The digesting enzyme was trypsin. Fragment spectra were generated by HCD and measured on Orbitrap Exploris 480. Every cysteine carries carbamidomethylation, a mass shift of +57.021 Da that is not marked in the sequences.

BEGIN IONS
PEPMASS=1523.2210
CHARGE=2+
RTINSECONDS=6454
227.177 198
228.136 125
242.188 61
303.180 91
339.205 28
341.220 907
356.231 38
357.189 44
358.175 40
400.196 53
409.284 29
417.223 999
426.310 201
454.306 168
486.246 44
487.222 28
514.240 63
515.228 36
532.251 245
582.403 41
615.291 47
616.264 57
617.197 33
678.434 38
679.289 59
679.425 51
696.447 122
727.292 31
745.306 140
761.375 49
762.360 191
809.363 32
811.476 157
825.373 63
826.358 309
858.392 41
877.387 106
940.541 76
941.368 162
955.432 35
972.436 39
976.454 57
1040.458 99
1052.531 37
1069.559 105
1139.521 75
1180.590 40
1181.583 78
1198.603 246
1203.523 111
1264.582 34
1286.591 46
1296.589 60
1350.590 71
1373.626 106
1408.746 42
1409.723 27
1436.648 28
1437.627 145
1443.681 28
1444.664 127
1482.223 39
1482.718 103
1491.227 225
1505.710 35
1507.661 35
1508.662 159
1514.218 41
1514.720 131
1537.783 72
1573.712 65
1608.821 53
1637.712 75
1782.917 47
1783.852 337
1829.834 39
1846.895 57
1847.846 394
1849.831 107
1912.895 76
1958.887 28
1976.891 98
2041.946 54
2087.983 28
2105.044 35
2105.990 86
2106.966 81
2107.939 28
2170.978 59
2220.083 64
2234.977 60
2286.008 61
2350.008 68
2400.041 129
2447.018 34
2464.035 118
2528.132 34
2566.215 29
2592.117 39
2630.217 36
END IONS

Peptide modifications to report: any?
Yes; oxidation on M21 and deamidation on N22.

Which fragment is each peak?
227.18 -> b2, 228.14 -> int. LN, 242.19 -> int. IK, 303.18 -> y2, 341.22 -> b3, 356.23 -> int. NIK, 358.18 -> int. KND, 400.20 -> y3-NH3, 417.22 -> y3, 426.31 -> a4, 454.31 -> b4, 487.22 -> int. KNDE, 514.24 -> y4-H2O, 515.23 -> y4-NH3, 532.25 -> y4, 582.40 -> b5, 615.29 -> y5-CH4SO, 678.43 -> b6-H2O, 679.29 -> y5, 679.43 -> b6-NH3, 696.45 -> b6, 762.36 -> y6-CH4SO, 811.48 -> b7, 826.36 -> y6, 877.39 -> y7-CH4SO, 976.45 -> y8-CH4SO, 1040.46 -> y8, 1052.53 -> b9-NH3, 1069.56 -> b9, 1139.52 -> y9-CH4SO, 1180.59 -> b10-H2O, 1181.58 -> b10-NH3, 1198.60 -> b10, 1203.52 -> y9, 1264.58 -> y21-CH4SO(2+), 1286.59 -> y10-CH4SO, 1296.59 -> y21(2+), 1350.59 -> y10, 1373.63 -> y11-CH4SO, 1408.75 -> b12, 1437.63 -> y11, 1444.66 -> y12-CH4SO, 1491.23 -> precursor-CH4SO(2+), 1508.66 -> y12, 1514.22 -> precursor-H2O(2+), 1514.72 -> precursor-NH3(2+), 1537.78 -> b13, 1573.71 -> y13-CH4SO, 1608.82 -> b14, 1637.71 -> y13, 1783.85 -> y15-CH4SO, 1829.83 -> y15-H2O, 1847.85 -> y15, 1912.90 -> y16-CH4SO, 1958.89 -> y16-H2O, 1976.89 -> y16, 2105.04 -> b18, 2170.98 -> y18-CH4SO, 2220.08 -> b19, 2234.98 -> y18, 2286.01 -> y19-CH4SO, 2350.01 -> y19, 2400.04 -> y20-CH4SO, 2447.02 -> y20-NH3, 2464.04 -> y20, 2528.13 -> y21-CH4SO, 2592.12 -> y21

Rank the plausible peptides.
LLNIKNDEEEPLEASFYVDFM[Oxidation]N[Deamidated]NQR
Match confidence: near certain, 99%
Alternative assignments: none close